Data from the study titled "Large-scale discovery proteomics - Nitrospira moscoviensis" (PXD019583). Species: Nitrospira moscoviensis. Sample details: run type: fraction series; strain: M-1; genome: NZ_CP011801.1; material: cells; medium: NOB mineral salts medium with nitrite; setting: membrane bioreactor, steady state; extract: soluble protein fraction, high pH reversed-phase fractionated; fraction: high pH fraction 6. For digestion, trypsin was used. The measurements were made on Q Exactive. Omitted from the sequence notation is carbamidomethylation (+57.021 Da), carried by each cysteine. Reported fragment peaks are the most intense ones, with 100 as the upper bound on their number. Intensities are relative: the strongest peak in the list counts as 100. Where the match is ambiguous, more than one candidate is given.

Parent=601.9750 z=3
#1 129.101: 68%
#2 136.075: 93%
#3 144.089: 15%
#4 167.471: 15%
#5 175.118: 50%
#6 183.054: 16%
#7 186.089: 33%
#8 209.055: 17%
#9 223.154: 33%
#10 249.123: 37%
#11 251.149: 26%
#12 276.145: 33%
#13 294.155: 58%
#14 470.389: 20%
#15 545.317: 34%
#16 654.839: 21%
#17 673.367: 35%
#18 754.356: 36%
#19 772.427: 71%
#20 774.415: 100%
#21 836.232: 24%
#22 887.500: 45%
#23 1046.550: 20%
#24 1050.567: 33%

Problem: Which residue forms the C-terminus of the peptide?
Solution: R, arginine.

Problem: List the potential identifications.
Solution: {"GVHLAM[Oxidation]EYLTQQNKR": "99%"}

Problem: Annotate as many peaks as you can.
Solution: y1 +R 175.118, y4 +QNK 545.317, y5 +Q 673.367, y6 +T 774.415, y7 +L 887.500, y8 +Y 1050.567, b3 +GVH 294.155, b7 754.356, b3-H2O 276.145, a2 129.101, int HL-CO 223.154, int HL 251.149, imm Y 136.075

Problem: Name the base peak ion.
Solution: What appears at m/z 774.415 is y6, namely the last 6 residues (TQQNKR), charge 1+.